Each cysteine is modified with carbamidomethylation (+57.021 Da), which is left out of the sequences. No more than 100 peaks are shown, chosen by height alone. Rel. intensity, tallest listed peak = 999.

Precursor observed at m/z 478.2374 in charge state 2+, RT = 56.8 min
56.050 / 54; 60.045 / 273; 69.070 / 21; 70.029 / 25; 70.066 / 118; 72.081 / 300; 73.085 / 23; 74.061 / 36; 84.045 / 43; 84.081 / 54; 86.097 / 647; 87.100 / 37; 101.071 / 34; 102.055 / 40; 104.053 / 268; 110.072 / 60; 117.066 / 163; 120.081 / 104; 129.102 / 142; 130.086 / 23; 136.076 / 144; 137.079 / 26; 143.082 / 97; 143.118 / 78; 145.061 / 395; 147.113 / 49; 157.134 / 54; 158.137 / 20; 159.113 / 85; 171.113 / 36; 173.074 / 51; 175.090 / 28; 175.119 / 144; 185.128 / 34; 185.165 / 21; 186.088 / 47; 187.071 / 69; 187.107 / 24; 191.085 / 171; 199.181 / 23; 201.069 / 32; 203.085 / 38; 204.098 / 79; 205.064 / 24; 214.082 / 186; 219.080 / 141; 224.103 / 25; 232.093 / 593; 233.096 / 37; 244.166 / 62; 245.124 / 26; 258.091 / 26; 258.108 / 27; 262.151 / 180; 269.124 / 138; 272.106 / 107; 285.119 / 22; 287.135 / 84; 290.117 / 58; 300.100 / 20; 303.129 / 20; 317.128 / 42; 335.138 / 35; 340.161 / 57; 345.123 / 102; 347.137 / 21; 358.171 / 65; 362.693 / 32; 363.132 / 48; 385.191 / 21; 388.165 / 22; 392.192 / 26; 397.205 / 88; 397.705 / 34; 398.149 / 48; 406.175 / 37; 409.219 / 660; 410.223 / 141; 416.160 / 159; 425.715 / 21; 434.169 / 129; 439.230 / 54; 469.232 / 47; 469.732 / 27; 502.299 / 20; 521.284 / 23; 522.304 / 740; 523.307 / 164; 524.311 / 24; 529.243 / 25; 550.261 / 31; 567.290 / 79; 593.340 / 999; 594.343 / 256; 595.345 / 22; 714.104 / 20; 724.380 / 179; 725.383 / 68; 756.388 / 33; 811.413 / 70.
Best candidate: SGSMAIFSR (confident, 99%)
Mods: none; Formula: C40H66N12O13S; Calculated mass: 954.4593 Da; Bond coverage: 7 of 8; Protein: Multifunctional fusion protein (CNAG_05602, J9W469)
Fragment assignments:
60.045  a1
86.097  imm(L/I)
87.100  imm(L/I) 13C
104.053  imm(M)
117.066  a2
120.081  imm(F)
145.061  b2
157.134  internal-AI-CO
175.090  internal-MA-CO
175.119  y1
185.128  internal-AI
191.085  internal-SM-CO
201.069  internal-SM-H2O
203.085  internal-MA
204.098  a3
214.082  b3-H2O
219.080  internal-SM
232.093  b3
233.096  b3 13C
245.124  y2-NH3
262.151  y2
272.106  internal-SMA-H2O
290.117  internal-SMA
335.138  a4
345.123  b4-H2O
347.137  internal-GSMA
362.693  y6++
363.132  b4
392.192  y3-NH3
397.205  y7-H2O++
397.705  y7-H2O++ 13C
406.175  a5
409.219  y3
410.223  y3 13C
416.160  b5-H2O
425.715  y8-H2O++
434.169  b5
469.232  prec-H2O++
469.732  prec-H2O++ 13C
522.304  y4
523.307  y4 13C
524.311  y4 13C2
529.243  b6-H2O
593.340  y5
594.343  y5 13C
595.345  y5 13C2
724.380  y6
725.383  y6 13C
811.413  y7

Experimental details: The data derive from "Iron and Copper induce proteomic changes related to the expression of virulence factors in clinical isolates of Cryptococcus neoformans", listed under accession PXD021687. Sample organism: Cryptococcus neoformans VNI. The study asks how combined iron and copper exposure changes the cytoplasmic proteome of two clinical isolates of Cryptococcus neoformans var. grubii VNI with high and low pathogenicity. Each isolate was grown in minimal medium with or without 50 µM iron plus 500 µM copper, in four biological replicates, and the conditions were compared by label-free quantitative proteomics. Proteolysis: trypsin. The mass spectrometer was Q Exactive HF.